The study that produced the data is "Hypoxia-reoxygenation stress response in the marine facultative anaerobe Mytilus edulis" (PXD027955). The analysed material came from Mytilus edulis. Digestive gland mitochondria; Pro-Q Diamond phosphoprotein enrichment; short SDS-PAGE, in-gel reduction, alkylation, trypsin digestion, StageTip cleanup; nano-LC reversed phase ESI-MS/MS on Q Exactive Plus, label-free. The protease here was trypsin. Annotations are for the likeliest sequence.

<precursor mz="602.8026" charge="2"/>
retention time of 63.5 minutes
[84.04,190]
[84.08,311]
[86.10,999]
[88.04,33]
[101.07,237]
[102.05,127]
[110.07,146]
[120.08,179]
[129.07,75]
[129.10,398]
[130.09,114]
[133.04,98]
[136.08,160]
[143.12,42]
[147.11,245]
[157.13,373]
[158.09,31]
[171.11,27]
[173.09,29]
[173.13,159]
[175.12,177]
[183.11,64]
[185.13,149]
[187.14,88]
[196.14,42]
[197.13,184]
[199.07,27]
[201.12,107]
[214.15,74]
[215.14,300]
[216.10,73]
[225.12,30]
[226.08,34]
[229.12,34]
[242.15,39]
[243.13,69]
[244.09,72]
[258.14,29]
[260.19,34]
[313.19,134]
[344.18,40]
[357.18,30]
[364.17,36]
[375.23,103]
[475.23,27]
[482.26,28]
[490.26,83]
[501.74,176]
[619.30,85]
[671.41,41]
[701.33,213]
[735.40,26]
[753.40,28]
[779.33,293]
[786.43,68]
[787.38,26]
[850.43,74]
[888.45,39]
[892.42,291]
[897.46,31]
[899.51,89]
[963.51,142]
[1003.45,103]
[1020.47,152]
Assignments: 175.12 y1 +R, 375.23 y3 +SI, 490.26 y4 +D, 619.30 y5 +E, 779.33 y6 +C[Carbamidomethyl], 892.42 y7 +I, 1020.47 y8 +Q, 185.13 b2 +AI, 313.19 b3 +Q, 158.09 y1-NH3, 1003.45 y8-NH3, 501.74 y8-H2O^2, 157.13 a2, 84.04 immonium E-H2O, 86.10 immonium L/I, 88.04 immonium D, 101.07 immonium Q, 102.05 immonium E, 133.04 immonium C(cam)
Peptide: AIQIC[Carbamidomethyl]EDSIR [high, 99%]
Modified residues: carbamidomethylation on C5; Molecular formula: C49H85N15O18S; Calculated mass: 1203.5918 Da; Precursor mass error: -0.9 ppm; Matched intensity: 48%; Backbone bonds with an ion: 7 of 9; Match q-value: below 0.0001; Measured neutral mass: 1203.591 Da